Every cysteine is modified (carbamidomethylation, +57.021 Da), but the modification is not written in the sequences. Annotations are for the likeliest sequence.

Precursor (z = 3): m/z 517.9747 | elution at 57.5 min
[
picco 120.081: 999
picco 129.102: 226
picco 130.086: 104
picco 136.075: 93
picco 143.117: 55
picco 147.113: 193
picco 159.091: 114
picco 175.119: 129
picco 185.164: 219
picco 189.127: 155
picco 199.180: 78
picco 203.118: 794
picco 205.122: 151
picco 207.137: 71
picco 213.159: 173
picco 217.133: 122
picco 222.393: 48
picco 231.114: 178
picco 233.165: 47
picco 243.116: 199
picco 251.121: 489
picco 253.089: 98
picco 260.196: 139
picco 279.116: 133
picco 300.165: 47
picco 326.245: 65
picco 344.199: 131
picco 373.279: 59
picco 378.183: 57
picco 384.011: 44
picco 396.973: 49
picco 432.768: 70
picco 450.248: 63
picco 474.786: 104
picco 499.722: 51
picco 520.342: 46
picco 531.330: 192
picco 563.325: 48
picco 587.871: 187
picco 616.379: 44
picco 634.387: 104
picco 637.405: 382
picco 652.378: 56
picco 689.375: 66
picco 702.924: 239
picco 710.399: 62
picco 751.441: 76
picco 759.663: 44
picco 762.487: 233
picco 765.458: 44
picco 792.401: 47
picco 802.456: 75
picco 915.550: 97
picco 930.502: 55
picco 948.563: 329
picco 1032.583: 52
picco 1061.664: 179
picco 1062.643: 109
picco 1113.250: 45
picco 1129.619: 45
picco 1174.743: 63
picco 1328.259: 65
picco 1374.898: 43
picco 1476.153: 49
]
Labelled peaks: 147.113 y1, 260.196 y2, 373.279 y3, 520.342 y4, 634.387 y5, 762.487 y6, 948.563 y7, 474.786 y7++, 1061.664 y8, 531.330 y8++, 1174.743 y9, 587.871 y9++, 637.405 y10++, 702.924 y11++, 279.116 b2, 378.183 b3, 1032.583 b8, 129.102 y1-H2O, 130.086 y1-NH3, 251.121 a2, 185.164 int(VL-CO), 213.159 int(VL), 231.114 int(MV), 326.245 int(VLL), 344.199 int(MVL), 120.081 imm(F), 159.091 imm(W)
Top candidate: FMVLLWKNFILK, 99%
Elemental formula: C79H122N16O14S
Calculated mass: 1550.9047 Da
Precursor error: -1.6 ppm
Intensity explained: 61%
Backbone bonds with an ion: 11 of 11
Precursor neutral mass: 1550.902 Da

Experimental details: The sample: run type: standard. Fragmentation method: HCD. Sample: chemically synthesised peptides.